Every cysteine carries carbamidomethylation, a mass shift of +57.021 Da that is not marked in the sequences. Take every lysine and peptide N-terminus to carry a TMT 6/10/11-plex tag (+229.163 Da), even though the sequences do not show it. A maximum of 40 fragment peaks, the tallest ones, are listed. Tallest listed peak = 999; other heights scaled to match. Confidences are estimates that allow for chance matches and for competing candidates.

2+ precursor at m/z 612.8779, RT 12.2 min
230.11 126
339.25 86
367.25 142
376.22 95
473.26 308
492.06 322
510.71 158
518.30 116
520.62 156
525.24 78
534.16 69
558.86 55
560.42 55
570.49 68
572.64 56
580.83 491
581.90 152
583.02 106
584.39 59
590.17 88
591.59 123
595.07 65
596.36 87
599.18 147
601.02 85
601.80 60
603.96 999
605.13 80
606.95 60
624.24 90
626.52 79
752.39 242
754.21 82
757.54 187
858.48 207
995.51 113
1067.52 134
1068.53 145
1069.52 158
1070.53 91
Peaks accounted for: {"a1": 339.25, "b1": 367.25, "y1": 376.22, "y2": 473.26, "b3": 525.24, "y3-NH3": 584.39, "a4": 596.36, "p-H2O^2+": 603.96, "b4": 624.24, "b5": 752.39, "y5": 757.54, "y6": 858.48}
Peptide: HTGVQPK 99%
Modifications: only the fixed ones
Chemical formula: C49[13C]8H95N13[15N]2O14
Monoisotopic mass: 1223.7392 Da
Mass error: +1.7 ppm
Intensity explained: 43%
Bond coverage: 6 of 6
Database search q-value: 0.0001
Protein: ATP-binding cassette sub-family C member 9 (ABCC9, O60706)
Residues: 634-640
Organism: Homo sapiens
Neutral mass: 1223.741 Da

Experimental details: The sample material stems from Homo sapiens. The enzyme used for digestion was trypsin. Instrument: Orbitrap Fusion (fragmentation by CID). Fragment masses are of low resolution, good to about 0.5 m/z.